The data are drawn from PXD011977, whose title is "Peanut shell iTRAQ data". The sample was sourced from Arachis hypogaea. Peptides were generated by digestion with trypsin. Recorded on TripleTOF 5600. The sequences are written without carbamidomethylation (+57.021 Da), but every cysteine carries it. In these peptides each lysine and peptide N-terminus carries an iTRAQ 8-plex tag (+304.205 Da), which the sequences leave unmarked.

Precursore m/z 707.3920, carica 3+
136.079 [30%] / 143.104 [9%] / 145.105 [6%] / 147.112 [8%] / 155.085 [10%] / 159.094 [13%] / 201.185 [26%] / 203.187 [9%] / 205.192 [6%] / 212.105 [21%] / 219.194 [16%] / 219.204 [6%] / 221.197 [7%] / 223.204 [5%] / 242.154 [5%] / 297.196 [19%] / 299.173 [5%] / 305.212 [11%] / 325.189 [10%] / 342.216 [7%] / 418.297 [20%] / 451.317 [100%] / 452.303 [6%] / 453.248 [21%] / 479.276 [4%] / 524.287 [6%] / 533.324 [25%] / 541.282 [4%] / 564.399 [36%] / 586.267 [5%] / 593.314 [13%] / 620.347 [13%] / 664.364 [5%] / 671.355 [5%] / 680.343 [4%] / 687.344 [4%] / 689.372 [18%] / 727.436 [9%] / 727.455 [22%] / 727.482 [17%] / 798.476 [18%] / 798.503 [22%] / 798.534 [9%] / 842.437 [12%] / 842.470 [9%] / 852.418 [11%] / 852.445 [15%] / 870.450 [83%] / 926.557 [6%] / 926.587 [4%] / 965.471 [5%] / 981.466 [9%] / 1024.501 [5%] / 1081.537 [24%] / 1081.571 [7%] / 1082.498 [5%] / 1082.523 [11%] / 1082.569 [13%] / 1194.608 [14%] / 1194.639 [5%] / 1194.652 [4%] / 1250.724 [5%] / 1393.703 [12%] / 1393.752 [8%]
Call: LDSSYPGGLQAYIK
Match confidence: almost certain, 99%
Elemental formula: C83[13C]14H154N22[15N]2O28; Theoretical neutral mass: 2119.1775 Da; Bonds covered: 10 of 13; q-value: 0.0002; Precursor neutral mass: 2119.154 Da; Stretches of unproven order: S4-Y5, P6-G8
Peak assignments:
136.079 [30%] (imm. Y) / 143.104 [9%] (n/a) / 145.105 [6%] (n/a) / 147.112 [8%] (n/a) / 155.085 [10%] (n/a) / 159.094 [13%] (n/a) / 201.185 [26%] (n/a) / 203.187 [9%] (n/a) / 205.192 [6%] (n/a) / 212.105 [21%] (n/a) / 219.194 [16%] (n/a) / 219.204 [6%] (n/a) / 221.197 [7%] (n/a) / 223.204 [5%] (n/a) / 242.154 [5%] (n/a) / 297.196 [19%] (n/a) / 299.173 [5%] (n/a) / 305.212 [11%] (cleaved tag) / 325.189 [10%] (n/a) / 342.216 [7%] (n/a) / 418.297 [20%] (b1) / 451.317 [100%] (y1) / 452.303 [6%] (n/a) / 453.248 [21%] (n/a) / 479.276 [4%] (n/a) / 524.287 [6%] (n/a) / 533.324 [25%] (b2) / 541.282 [4%] (n/a) / 564.399 [36%] (y2) / 586.267 [5%] (n/a) / 593.314 [13%] (n/a) / 620.347 [13%] (b3) / 664.364 [5%] (n/a) / 671.355 [5%] (n/a) / 680.343 [4%] (n/a) / 687.344 [4%] (n/a) / 689.372 [18%] (b4-18) / 727.436 [9%] (n/a) / 727.455 [22%] (y3) / 727.482 [17%] (n/a) / 798.476 [18%] (n/a) / 798.503 [22%] (y4) / 798.534 [9%] (n/a) / 842.437 [12%] (n/a) / 842.470 [9%] (n/a) / 852.418 [11%] (n/a) / 852.445 [15%] (b5-18) / 870.450 [83%] (b5) / 926.557 [6%] (y5) / 926.587 [4%] (n/a) / 965.471 [5%] (n/a) / 981.466 [9%] (n/a) / 1024.501 [5%] (n/a) / 1081.537 [24%] (b8) / 1081.571 [7%] (n/a) / 1082.498 [5%] (n/a) / 1082.523 [11%] (n/a) / 1082.569 [13%] (n/a) / 1194.608 [14%] (n/a) / 1194.639 [5%] (b9) / 1194.652 [4%] (n/a) / 1250.724 [5%] (y9) / 1393.703 [12%] (b11) / 1393.752 [8%] (n/a)